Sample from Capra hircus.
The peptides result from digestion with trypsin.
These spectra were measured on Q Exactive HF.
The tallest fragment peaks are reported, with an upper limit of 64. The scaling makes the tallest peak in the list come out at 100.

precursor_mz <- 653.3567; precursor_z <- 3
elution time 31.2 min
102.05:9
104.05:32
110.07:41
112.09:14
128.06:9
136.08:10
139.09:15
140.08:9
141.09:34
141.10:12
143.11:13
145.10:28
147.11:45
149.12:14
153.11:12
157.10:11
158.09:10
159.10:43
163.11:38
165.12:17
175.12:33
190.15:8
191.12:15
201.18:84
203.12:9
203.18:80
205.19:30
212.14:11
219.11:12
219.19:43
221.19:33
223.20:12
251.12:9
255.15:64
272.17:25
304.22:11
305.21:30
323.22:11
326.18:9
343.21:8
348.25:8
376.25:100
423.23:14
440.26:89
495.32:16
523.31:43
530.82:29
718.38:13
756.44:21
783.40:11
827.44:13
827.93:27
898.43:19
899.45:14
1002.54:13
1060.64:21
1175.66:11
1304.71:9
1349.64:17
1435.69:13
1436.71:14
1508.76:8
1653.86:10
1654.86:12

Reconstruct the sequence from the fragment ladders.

Precursor m/z 653.3567 at 3+ works out to 1957.048 Da neutral mass.

We read the y series from the C-terminus, starting from water plus a proton (19.018):
y1 175.12: +156.10 = R
y2 272.17: +97.05 = P
y3 343.21: +71.04 = A
y4 440.26: +97.05 = P
y? 1060.64: +620.38 = a gap (residues unknown)
y? 1175.66: +115.02 = D
y? 1304.71: +129.05 = E
How far from the last y ion to MH+? 653.35 = a gap consistent with W + Y, after taking off the terminal +304.21

We read the b series from the N-terminus, starting from a proton (1.007):
b1 376.25: +375.24 = A with the terminal +304.21
b2 523.31: +147.06 = F
b4 783.40: +260.09 = a gap consistent with E + M
b5 898.43: +115.03 = D

b 523.31 plus y 1304.71 differs from the neutral mass plus two protons by 131.04 = M

Putting the steps together: (itraq8)-AFMED{620.38}PAPR. This is not a full sequence.

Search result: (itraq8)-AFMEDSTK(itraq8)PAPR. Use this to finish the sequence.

STK(itraq8) weighs 620.380, for the gap of 620.38.
Its calculated mass is 1957.055 Da, and the precursor gives 1957.048.

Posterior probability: 0.99
Fragment matches:
376.25 b1+
440.26 y4+
255.15 y2-NH3+
523.31 b2+
175.12 y1+
104.05 imm. M
530.82 y7++
272.17 y2+
1060.64 y7+
898.43 b5+
495.32 a2+
423.23 y4-NH3+
112.09 imm. R-NH3
718.38 y10++
1175.66 y8+
783.40 b4+
158.09 y1-NH3+
102.05 imm. E
1304.71 y9+
326.18 y3-NH3+
343.21 y3+
348.25 a1+